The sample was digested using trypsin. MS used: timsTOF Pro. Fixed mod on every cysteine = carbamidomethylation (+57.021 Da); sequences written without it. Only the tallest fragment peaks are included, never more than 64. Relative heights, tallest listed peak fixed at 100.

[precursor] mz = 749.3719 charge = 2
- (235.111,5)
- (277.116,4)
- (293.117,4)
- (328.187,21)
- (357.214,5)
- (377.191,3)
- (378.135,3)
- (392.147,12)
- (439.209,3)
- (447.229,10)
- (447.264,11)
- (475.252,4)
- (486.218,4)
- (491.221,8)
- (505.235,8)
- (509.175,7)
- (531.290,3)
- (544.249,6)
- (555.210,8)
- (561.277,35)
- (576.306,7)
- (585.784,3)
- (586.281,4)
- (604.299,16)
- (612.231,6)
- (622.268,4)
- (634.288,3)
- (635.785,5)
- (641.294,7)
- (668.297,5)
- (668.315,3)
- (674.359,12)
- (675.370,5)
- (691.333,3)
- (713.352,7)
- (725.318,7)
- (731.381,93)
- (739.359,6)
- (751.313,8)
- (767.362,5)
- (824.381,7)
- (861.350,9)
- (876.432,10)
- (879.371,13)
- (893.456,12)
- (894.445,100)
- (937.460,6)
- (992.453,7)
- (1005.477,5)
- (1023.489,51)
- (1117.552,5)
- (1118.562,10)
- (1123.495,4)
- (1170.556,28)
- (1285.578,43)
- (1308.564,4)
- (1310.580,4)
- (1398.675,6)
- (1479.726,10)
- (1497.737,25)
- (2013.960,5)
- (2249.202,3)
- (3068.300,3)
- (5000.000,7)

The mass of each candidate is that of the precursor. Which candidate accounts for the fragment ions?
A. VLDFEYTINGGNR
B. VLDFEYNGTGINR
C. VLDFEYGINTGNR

C, that is, VLDFEYGINTGNR. The matched b and y ions number 11 for A, 11 for B and 16 for C.

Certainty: confident, 99%
Annotation: 277.12 int. FE; 328.19 b3; 392.15 int. DFE; 439.21 y8-NH3++; 447.23 y4; 447.26 a4; 475.25 b4; 544.25 y5-NH3; 555.21 int. DFEY; 561.28 y5; 576.31 a5; 585.78 y10++; 586.28 b5-H2O; 604.30 b5; 634.29 y11-H2O++; 674.36 y6; 691.33 y12-NH3++; 731.38 y7; 767.36 b6; 824.38 b7; 876.43 y8-H2O; 894.45 y8; 937.46 b8; 1005.48 y9-H2O; 1023.49 y9; 1170.56 y10; 1285.58 y11; 1398.68 y12; 1497.74 p